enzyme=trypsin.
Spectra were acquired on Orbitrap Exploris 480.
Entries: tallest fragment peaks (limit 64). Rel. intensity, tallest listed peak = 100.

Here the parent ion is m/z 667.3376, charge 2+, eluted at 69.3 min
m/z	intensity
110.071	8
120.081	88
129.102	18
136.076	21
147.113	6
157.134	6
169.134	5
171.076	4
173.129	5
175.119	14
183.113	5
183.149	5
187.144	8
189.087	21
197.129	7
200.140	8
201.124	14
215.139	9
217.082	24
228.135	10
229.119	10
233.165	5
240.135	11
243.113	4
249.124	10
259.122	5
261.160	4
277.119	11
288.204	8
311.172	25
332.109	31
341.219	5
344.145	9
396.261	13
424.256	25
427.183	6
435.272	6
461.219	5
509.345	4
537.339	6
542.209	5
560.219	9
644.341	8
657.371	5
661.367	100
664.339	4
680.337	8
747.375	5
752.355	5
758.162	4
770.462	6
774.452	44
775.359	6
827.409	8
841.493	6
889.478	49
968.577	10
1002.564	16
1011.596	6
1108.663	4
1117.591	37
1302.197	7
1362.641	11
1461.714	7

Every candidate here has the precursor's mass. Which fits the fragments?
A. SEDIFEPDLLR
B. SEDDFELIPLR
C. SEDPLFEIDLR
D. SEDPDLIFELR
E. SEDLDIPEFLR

Option E, SEDLDIPEFLR.

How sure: near certain, 99%
Peaks accounted for: 661.367: y5, 120.081: imm. F, 889.478: y7, 774.452: y6, 1117.591: y9, 332.109: b3, 217.082: b2, 189.087: a2, 1002.564: y8, 175.119: y1, 201.124: int(DL-CO), 277.119: int(EF), 249.124: int(EF-CO), 229.119: int(DL), 560.219: b5, 344.145: int(DLD), 644.341: y5-NH3, 288.204: y2, 427.183: b4-H2O, 435.272: y3, 233.165: int(FL-CO), 542.209: b5-H2O, 261.160: int(FL)